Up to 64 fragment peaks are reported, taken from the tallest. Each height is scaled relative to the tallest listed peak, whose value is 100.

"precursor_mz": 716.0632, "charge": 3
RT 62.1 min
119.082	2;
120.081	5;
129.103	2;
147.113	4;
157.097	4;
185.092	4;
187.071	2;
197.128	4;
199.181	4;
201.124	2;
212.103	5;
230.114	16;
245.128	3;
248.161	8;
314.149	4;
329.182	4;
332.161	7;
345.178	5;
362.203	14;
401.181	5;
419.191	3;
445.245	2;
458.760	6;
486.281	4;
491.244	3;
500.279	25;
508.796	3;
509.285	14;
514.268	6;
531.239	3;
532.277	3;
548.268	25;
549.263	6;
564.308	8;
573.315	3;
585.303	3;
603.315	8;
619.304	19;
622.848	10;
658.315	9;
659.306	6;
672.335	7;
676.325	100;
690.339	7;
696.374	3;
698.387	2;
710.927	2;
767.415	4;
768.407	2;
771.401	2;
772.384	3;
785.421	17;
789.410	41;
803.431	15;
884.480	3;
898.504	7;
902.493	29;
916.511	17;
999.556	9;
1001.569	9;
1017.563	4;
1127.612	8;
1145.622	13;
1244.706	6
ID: SPFSIASLLTQVLLGAGENTK (secure)
Elemental formula: C96H160N24O31; Theoretical neutral mass: 2145.1681 Da; Mass error: -0.2 ppm; Intensity explained: 82%; Cleavages seen: 19 of 20; Measured neutral mass: 2145.168 Da; Order taken from the database: S1-P2
Fragment matches: {"F immonium": 120.081, "y1-H2O": 129.103, "y1": 147.113, "a2": 157.097, "b2": 185.092, "internal-GE": 187.071, "internal-SI": 201.124, "internal-TQ-H2O": 212.103, "internal-TQ": 230.114, "internal-PF": 245.128, "y2": 248.161, "b3-H2O": 314.149, "internal-TQV": 329.182, "b3": 332.161, "y3-NH3": 345.178, "y3": 362.203, "b4-H2O": 401.181, "b4": 419.191, "internal-PFSI": 445.245, "y4": 491.244, "b5-H2O": 514.268, "y5-NH3": 531.239, "b5": 532.277, "y5": 548.268, "b6-H2O": 585.303, "b6": 603.315, "y6": 619.304, "y7-H2O": 658.315, "y7-NH3": 659.306, "b7-H2O": 672.335, "y7": 676.325, "b7": 690.339, "y8-H2O": 771.401, "y8-NH3": 772.384, "b8-H2O": 785.421, "y8": 789.410, "b8": 803.431, "y9-H2O": 884.480, "b9-H2O": 898.504, "y9": 902.493, "b9": 916.511, "b10-H2O": 999.556, "y10": 1001.569, "b10": 1017.563, "b11-H2O": 1127.612, "b11": 1145.622}

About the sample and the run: Origin (species): Homo sapiens. Fragmentation type: HCD.